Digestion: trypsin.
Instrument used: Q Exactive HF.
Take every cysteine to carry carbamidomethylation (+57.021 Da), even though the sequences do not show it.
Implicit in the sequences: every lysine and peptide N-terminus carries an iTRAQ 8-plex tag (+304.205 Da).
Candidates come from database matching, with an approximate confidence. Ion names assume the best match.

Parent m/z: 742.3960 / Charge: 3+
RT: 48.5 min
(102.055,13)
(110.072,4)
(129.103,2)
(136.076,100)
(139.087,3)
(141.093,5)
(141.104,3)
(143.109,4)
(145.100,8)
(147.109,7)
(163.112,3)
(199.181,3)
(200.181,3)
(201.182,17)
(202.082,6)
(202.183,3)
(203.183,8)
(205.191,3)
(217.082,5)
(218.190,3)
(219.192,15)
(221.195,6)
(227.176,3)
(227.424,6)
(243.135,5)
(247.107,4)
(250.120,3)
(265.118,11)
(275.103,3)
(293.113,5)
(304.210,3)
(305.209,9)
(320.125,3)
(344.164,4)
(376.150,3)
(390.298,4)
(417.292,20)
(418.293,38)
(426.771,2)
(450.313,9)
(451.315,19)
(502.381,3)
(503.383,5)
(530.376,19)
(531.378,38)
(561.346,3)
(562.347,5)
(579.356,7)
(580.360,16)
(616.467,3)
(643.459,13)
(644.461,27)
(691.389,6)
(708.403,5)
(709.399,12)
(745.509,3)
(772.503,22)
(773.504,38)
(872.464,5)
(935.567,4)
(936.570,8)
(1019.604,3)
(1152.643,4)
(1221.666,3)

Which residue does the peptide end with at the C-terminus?
The residue is lysine (K).

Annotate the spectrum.
ion	m/z
y1 +K	451.315
y2 +E	580.360
y3 +E	709.399
y4 +Y	872.464
b1 +L	418.293
b2 +L	531.378
b3 +L	644.461
b4 +E	773.504
b5 +Y	936.570
b7 +TD	1152.643
y2-H2O	562.347
y3-H2O	691.389
b6-H2O	1019.604
b8-H2O	1221.666
a1	390.298
a2	503.383
a3	616.467
a4	745.509
int(LL-CO)	199.181
int(SN)	202.082
int(TD)	217.082
int(LL)	227.176
int(YT-H2O)	247.107
int(YT)	265.118
int(EY-H2O)	275.103
int(EY)	293.113
imm E	102.055
imm Y	136.076
whole tag	305.209

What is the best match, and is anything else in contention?
LLLEYTDSNYEEK
Probability correct: 99%
Runners-up: nothing close

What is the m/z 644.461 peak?
m/z 644.461, ion b3, the first 3 residues (LLL), charge 1+.

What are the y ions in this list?
y1, y2, y3 and y4.